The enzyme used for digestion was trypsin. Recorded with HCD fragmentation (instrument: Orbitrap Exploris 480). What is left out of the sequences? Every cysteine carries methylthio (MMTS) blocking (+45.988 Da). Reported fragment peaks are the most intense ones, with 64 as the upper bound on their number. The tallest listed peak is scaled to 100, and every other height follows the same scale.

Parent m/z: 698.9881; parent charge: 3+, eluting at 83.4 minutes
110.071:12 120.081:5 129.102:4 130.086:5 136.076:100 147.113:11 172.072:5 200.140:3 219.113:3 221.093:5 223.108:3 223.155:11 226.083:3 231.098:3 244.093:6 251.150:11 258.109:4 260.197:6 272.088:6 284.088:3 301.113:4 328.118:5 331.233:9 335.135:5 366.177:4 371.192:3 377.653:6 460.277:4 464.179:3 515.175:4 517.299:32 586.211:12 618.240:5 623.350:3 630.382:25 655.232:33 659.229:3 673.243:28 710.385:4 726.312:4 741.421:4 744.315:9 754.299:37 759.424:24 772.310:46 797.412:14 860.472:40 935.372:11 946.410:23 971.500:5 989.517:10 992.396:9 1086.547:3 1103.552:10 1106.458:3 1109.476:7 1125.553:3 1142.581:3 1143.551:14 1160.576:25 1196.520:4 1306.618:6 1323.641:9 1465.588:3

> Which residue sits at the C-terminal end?
Residue: lysine (K).

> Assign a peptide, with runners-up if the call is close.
{"HIDCASVYGNETEIGEALK": 0.99}

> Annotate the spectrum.
110.071 (immonium H), 129.102 (y1-18), 130.086 (y1-17), 136.076 (immonium Y), 147.113 (y1), 172.072 (internal-GN), 221.093 (internal-YG), 223.155 (a2), 226.083 (internal-NE-18), 231.098 (internal-ET), 244.093 (internal-NE), 251.150 (b2), 258.109 (internal-GEA), 260.197 (y2), 301.113 (internal-GNE), 328.118 (b6-18^2), 331.233 (y3), 335.135 (internal-YGN), 366.177 (b3), 371.192 (internal-IGEA), 377.653 (b7-18^2), 460.277 (y4), 464.179 (internal-YGNE), 515.175 (b4), 517.299 (y5), 586.211 (b5), 618.240 (b11^2), 630.382 (y6), 655.232 (b6-18), 673.243 (b6), 744.315 (a7), 754.299 (b7-18), 759.424 (y7), 772.310 (b7), 860.472 (y8), 935.372 (b8), 971.500 (y9-18), 989.517 (y9), 992.396 (b9), 1103.552 (y10), 1143.551 (y11-17), 1160.576 (y11), 1306.618 (y12-17), 1323.641 (y12)

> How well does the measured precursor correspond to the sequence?
The m/z calculates to 698.9872, so the error is +1.3 ppm.

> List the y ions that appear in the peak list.
y1, y2, y3, y4, y5, y6, y7, y8, y9, y10, y11 and y12.